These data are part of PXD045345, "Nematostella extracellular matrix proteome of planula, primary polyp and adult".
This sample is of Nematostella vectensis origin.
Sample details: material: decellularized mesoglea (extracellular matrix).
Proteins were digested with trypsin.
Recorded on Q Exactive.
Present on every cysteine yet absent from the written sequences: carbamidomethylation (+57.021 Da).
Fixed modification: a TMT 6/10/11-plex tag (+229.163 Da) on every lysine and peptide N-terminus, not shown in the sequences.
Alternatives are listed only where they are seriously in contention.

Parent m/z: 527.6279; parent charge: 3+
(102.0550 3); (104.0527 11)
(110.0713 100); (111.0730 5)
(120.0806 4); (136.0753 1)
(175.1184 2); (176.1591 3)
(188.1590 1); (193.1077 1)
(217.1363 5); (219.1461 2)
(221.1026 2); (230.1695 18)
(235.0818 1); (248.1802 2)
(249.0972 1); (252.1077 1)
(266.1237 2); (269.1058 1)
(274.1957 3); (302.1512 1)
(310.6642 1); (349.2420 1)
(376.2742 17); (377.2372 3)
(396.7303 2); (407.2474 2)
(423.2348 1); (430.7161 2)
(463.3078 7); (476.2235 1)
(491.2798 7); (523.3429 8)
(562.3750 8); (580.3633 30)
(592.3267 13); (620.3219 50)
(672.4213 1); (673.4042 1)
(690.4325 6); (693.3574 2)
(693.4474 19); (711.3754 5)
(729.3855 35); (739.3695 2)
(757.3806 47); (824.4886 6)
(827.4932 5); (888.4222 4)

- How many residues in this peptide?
  It has 9 residues.

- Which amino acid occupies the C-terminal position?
  Lysine, K.

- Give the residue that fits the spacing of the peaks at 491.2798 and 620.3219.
  The gap equals 129.0421 and corresponds to glutamate (E), which has a residue mass of 129.0426.

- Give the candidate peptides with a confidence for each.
  FNEHMLGFK - very high

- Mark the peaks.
  102.0550 imm E
104.0527 imm M
110.0713 imm H
111.0730 imm H M+1
120.0806 imm F
230.1695 tag ion
269.1058 internal-HM
302.1512 internal-MLG
349.2420 a_1
376.2742 y_1
377.2372 b_1
491.2798 b_2
523.3429 y_2
580.3633 y_3
592.3267 a_3
620.3219 b_3
693.4474 y_4
729.3855 a_4
739.3695 b_4-H2O
757.3806 b_4
824.4886 y_5
888.4222 b_5

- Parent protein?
  Adenylate cyclase type 9 (NEMVEDRAFT_v1g87462, A7RN58), residues 1003 to 1011.

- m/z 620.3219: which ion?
  m/z: 620.3219 | Ion: b_3 | Description: the first 3 residues (FNE), charge 1+

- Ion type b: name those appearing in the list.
  b1, b2, b3, b4 and b5.

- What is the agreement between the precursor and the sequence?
  Using the theoretical m/z of 527.6268, one obtains an error of +2.0 ppm.